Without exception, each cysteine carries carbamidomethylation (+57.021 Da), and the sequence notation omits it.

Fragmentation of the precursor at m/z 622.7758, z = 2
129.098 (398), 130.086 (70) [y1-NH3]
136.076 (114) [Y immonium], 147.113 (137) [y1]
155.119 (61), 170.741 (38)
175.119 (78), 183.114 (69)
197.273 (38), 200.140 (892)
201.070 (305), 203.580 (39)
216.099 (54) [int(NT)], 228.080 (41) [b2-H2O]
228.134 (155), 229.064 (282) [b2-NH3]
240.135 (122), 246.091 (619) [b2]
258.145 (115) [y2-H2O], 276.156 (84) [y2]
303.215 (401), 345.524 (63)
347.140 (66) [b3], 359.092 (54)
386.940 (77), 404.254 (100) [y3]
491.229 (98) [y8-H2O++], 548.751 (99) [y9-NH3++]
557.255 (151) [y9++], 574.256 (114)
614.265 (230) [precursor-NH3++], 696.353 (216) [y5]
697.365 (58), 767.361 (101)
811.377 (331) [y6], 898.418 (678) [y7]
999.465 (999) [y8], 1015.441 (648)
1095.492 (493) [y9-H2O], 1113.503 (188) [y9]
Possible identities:
* MNTSDYEKEK (confidence 99%)
PTMs: none; Formula: C51H81N13O21S; Theoretical neutral mass: 1243.5391 Da; Precursor mass error: -1.6 ppm; Matched intensity: 58%; From protein: Heat shock protein 60 (PF3D7_1015600, Q8IJN9); Neutral mass: 1243.537 Da; Stretches of unproven order: Y6-E7

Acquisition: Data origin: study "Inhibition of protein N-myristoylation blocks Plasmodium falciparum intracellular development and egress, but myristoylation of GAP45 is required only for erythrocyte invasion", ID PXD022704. Source organism: Plasmodium falciparum 3D7. Proteolysis: trypsin. The spectra were recorded on Q Exactive.